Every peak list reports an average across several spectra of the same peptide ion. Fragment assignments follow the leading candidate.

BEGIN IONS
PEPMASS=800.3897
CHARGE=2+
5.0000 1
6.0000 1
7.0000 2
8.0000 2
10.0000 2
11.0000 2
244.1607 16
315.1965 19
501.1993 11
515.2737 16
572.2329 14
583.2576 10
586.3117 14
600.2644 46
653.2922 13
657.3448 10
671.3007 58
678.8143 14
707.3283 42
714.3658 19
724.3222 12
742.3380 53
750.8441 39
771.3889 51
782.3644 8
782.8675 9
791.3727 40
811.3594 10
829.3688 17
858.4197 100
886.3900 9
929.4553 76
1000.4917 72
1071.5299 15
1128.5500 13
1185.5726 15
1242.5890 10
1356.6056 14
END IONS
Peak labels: 244.1607 -> y(2) | 315.1965 -> y(3) | 515.2737 -> y(5) | 586.3117 -> y(6) | 657.3448 -> y(7) | 714.3658 -> y(8) | 771.3889 -> y(9) | 858.4197 -> y(10) | 929.4553 -> y(11) | 1000.4917 -> y(12) | 1071.5299 -> y(13) | 1128.5500 -> y(14) | 1185.5726 -> y(15) | 1242.5890 -> y(16) | 678.8143 -> y(18)(2+) | 707.3283 -> y(19)(2+) | 750.8441 -> y(20)(2+) | 600.2644 -> b(9) | 671.3007 -> b(10) | 742.3380 -> b(11) | 829.3688 -> b(12) | 886.3900 -> b(13) | 1356.6056 -> b(19) | 653.2922 -> b(10)-H2O | 724.3222 -> b(11)-H2O | 811.3594 -> b(12)-H2O | 791.3727 -> precursor-H2O(2+)
ID: VSGGGGGGAAASGGAAAEAPK
Conf.: secure, 99%
Modifications: none
Molecular formula: C64H106N22O26
Cleavages seen: 17 of 20
Protein: Large ribosomal subunit protein P3 (RPP3A, O24413)
Protein positions: 79-99
Organism: Zea mays

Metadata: Species: Zea mays. Frag. method: CID.